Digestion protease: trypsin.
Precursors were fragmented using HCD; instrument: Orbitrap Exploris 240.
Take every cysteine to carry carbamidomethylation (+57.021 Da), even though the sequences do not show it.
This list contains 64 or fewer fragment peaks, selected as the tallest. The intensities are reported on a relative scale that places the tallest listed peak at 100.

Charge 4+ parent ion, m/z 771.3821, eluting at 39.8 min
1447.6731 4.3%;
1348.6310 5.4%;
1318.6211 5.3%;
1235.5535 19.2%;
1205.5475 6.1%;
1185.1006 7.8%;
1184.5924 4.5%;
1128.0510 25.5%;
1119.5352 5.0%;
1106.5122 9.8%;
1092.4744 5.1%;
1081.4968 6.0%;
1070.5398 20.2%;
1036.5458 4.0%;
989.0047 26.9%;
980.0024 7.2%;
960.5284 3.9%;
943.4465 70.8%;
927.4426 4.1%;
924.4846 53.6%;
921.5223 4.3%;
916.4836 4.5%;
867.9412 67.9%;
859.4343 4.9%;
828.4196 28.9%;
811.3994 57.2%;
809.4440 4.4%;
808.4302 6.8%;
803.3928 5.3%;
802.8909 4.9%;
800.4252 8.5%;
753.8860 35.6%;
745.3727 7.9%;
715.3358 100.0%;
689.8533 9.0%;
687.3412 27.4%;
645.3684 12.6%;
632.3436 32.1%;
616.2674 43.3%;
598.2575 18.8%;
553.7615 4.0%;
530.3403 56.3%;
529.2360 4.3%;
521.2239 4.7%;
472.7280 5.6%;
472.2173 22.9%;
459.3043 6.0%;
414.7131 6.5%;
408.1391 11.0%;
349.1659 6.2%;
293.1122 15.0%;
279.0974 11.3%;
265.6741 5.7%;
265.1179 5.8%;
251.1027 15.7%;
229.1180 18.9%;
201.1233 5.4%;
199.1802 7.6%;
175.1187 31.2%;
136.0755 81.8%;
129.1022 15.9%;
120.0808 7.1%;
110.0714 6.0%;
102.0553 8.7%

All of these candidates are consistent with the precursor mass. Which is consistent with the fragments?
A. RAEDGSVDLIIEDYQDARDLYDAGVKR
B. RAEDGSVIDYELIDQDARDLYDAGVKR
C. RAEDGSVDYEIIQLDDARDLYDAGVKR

Answer B: RAEDGSVIDYELIDQDARDLYDAGVKR.

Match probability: 99%
Peak labels:
  715.3358 b7+
  136.0755 immonium Y
  943.4465 b9+
  867.9412 y15++
  811.3994 y14++
  530.3403 y5+
  924.4846 y16++
  616.2674 b6+
  753.8860 y13++
  632.3436 y11++
  175.1187 y1+
  828.4196 b8+
  687.3412 a7+
  989.0047 y17++
  1128.0510 y19++
  472.2173 b4+
  1070.5398 y18++
  1235.5535 b11+
  229.1180 int. ID
  598.2575 b6-H2O+
  251.1027 int. DY-CO
  293.1122 int. YE
  645.3684 y6+
  279.0974 int. DY
  408.1391 int. DYE
  1106.5122 b10+
  689.8533 y12++
  102.0553 immonium E
  800.4252 a8+
  745.3727 y13-NH3++
  1185.1006 y20++ 13C
  980.0024 y17-H2O++
  808.4302 y7+
  414.7131 b8++
  349.1659 b7-H2O++
  459.3043 y4+
  1081.4968 b19++
  265.1179 int. YE-CO
  265.6741 y5++
  201.1233 int. ID-CO
  1348.6310 b12+
  803.3928 y14-NH3++ 13C
  1119.5352 y19-NH3++
  859.4343 y15-NH3++
  802.8909 y14-NH3++
  521.2239 int. IDYE
  1184.5924 y20++
  921.5223 y8+
  529.2360 b5+
  927.4426 b25+++
  553.7615 b10++
  1036.5458 y9+